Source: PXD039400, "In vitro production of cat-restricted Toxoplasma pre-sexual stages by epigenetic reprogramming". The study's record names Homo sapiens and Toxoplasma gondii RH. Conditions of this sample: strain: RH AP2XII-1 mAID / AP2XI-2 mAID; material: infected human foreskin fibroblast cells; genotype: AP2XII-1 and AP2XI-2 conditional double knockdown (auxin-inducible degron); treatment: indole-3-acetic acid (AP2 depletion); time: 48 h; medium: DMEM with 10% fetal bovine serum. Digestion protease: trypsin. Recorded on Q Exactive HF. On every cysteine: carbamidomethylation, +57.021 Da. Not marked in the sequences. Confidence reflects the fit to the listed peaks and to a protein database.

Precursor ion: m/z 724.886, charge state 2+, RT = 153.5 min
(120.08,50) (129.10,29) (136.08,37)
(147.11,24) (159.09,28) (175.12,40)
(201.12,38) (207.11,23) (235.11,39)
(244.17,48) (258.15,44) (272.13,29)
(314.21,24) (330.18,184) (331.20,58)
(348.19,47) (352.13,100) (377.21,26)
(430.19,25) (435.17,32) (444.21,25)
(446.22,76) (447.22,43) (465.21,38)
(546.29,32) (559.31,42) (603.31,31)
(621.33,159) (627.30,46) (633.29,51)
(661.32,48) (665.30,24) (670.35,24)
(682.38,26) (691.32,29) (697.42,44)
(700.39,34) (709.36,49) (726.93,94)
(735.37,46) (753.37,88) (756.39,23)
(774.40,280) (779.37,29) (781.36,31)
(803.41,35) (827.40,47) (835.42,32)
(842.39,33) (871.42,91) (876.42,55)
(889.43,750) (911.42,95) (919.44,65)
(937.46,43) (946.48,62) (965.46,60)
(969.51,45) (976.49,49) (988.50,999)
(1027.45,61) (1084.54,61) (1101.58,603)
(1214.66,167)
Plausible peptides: {"FSLLVDSQLDSPK": "confident, 99%"}
Elemental formula: C65H105N15O22 | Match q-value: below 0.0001 | From protein: Contactin-associated protein 1 (CNTNAP1, P78357) | Protein positions: 1169-1181 | Taxon: Homo sapiens | Measured neutral mass: 1447.757 Da | Order taken from the database: F1-S2, S7-Q8
Ion assignments:
(120.08,50)(imm(F)) (129.10,29)(y_1-H2O) (136.08,37)(n/a)
(147.11,24)(y_1) (159.09,28)(n/a) (175.12,40)(n/a)
(201.12,38)(internal-SL) (207.11,23)(a_2) (235.11,39)(b_2)
(244.17,48)(y_2) (258.15,44)(n/a) (272.13,29)(n/a)
(314.21,24)(internal-SLL) (330.18,184)(b_3-H2O) (331.20,58)(y_3)
(348.19,47)(b_3) (352.13,100)(n/a) (377.21,26)(n/a)
(430.19,25)(n/a) (435.17,32)(n/a) (444.21,25)(internal-DSQL)
(446.22,76)(y_4) (447.22,43)(n/a) (465.21,38)(n/a)
(546.29,32)(n/a) (559.31,42)(y_5) (603.31,31)(n/a)
(621.33,159)(n/a) (627.30,46)(n/a) (633.29,51)(n/a)
(661.32,48)(n/a) (665.30,24)(n/a) (670.35,24)(y_6-NH3)
(682.38,26)(n/a) (691.32,29)(n/a) (697.42,44)(n/a)
(700.39,34)(n/a) (709.36,49)(n/a) (726.93,94)(n/a)
(735.37,46)(n/a) (753.37,88)(n/a) (756.39,23)(y_7-H2O)
(774.40,280)(y_7) (779.37,29)(n/a) (781.36,31)(n/a)
(803.41,35)(n/a) (827.40,47)(n/a) (835.42,32)(n/a)
(842.39,33)(n/a) (871.42,91)(y_8-H2O) (876.42,55)(n/a)
(889.43,750)(y_8) (911.42,95)(n/a) (919.44,65)(n/a)
(937.46,43)(n/a) (946.48,62)(n/a) (965.46,60)(n/a)
(969.51,45)(n/a) (976.49,49)(n/a) (988.50,999)(y_9)
(1027.45,61)(n/a) (1084.54,61)(n/a) (1101.58,603)(y_10)
(1214.66,167)(y_11)